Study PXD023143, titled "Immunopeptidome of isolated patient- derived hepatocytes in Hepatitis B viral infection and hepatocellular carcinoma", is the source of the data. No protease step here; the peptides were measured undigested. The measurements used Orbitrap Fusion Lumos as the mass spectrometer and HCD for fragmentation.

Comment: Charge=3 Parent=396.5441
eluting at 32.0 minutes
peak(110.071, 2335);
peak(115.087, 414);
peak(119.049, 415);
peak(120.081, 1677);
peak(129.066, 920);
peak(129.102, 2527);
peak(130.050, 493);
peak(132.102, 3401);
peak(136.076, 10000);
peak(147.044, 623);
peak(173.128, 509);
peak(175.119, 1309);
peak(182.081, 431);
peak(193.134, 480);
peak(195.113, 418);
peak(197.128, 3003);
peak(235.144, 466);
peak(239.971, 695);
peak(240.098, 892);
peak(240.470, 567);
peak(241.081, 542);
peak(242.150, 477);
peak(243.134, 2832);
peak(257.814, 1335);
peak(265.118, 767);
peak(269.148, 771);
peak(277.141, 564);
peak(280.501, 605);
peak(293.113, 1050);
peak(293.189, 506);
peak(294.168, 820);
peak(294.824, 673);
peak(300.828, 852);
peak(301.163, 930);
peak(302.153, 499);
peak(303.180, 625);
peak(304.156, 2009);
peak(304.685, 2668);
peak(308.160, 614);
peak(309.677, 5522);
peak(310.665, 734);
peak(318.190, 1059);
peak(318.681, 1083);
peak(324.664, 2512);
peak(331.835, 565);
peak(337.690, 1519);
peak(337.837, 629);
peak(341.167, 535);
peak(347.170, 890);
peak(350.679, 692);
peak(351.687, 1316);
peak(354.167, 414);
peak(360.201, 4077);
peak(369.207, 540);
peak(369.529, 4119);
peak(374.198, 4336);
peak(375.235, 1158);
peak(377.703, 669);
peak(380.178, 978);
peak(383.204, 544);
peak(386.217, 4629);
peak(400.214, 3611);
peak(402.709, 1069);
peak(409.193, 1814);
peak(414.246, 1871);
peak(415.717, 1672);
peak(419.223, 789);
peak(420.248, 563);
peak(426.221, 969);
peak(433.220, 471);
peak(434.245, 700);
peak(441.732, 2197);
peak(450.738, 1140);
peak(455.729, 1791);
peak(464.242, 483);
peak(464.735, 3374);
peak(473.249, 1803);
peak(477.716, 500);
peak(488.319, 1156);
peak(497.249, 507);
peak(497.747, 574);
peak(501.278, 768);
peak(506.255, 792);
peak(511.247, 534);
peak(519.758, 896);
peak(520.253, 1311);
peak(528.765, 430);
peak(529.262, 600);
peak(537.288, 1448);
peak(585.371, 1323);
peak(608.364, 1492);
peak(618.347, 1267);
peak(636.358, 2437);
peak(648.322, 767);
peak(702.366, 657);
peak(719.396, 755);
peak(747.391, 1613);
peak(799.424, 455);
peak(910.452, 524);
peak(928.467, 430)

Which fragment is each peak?
immonium H = 110.07 | y1 = 132.10 | immonium Y = 136.08 | y2-H2O = 242.15 | y2-NH3 = 243.13 | b4++ = 269.15 | b2-NH3 = 277.14 | b2 = 294.17 | b5-H2O++ = 309.68 | b5++ = 318.68 | b6++ = 400.21 | b3 = 409.19 | b7-H2O++ = 455.73 | b7++ = 464.74 | b8-H2O++ = 519.76 | b8++ = 528.77 | b4 = 537.29 | a5 = 608.36 | b5-H2O = 618.35 | b5 = 636.36 | b6 = 799.42 | b7-H2O = 910.45 | b7 = 928.47

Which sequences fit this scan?
* HRDKVYEQL, 0.99

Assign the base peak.
Ion: immonium Y. m/z: 136.076. Corresponds to the immonium ion of tyrosine.

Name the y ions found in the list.
y1.

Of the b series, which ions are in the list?
b2, b3, b4, b5, b6, b7 and b8.

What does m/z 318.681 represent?
m/z 318.681 corresponds to b5++, i.e. the first 5 residues (HRDKV), charge 2+.